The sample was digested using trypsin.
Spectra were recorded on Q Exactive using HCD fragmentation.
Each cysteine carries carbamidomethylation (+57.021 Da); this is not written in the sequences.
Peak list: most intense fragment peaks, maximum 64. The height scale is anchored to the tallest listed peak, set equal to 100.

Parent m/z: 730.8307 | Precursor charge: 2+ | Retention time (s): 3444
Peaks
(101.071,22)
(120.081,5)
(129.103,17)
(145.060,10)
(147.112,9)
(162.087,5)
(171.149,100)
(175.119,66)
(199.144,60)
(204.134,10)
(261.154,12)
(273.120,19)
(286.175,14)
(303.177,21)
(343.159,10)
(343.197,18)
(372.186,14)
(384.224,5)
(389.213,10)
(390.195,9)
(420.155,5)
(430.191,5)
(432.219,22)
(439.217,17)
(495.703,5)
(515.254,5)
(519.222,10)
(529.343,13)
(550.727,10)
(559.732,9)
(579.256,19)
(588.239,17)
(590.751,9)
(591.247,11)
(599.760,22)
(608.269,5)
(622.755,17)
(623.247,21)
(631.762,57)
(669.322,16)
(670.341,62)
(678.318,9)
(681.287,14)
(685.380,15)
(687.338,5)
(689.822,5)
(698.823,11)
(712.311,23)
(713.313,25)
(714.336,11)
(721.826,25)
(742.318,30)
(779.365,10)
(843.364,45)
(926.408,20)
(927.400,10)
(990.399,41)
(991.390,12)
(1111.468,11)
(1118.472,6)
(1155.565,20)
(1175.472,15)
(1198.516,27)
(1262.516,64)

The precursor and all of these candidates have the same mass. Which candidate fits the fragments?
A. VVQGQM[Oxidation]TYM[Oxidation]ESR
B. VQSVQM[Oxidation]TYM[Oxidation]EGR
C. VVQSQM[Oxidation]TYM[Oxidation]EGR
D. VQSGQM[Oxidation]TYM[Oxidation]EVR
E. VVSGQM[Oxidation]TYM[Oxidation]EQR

Answer: E, VVSGQM[Oxidation]TYM[Oxidation]EQR.

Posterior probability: 0.99
Peaks accounted for: 171.149 -> a2+ | 175.119 -> y1+ | 1262.516 -> y10+ | 199.144 -> b2+ | 631.762 -> y10++ | 843.364 -> y6+ | 990.399 -> y7+ | 742.318 -> y5+ | 1198.516 -> y10-CH4SO+ | 721.826 -> p-H2O++ | 599.760 -> y10-CH4SO++ | 101.071 -> immonium Q | 432.219 -> y3+ | 623.247 -> y10-NH3++ | 303.177 -> y2+ | 926.408 -> y7-CH4SO+ | 273.120 -> internal-SGQ | 579.256 -> y4+ | 343.197 -> b4+ | 622.755 -> y10-H2O++ | 588.239 -> y9++ | 1175.472 -> y9+ | 286.175 -> b3+ | 372.186 -> internal-VSGQ | 681.287 -> y11++ | 145.060 -> internal-SG | 550.727 -> y8-H2O++ | 779.365 -> y6-CH4SO+ | 559.732 -> y8++ | 678.318 -> y5-CH4SO+ | 1118.472 -> y8+ | 515.254 -> y4-CH4SO+ | 420.155 -> internal-SGQM[Oxidation] | 495.703 -> y7++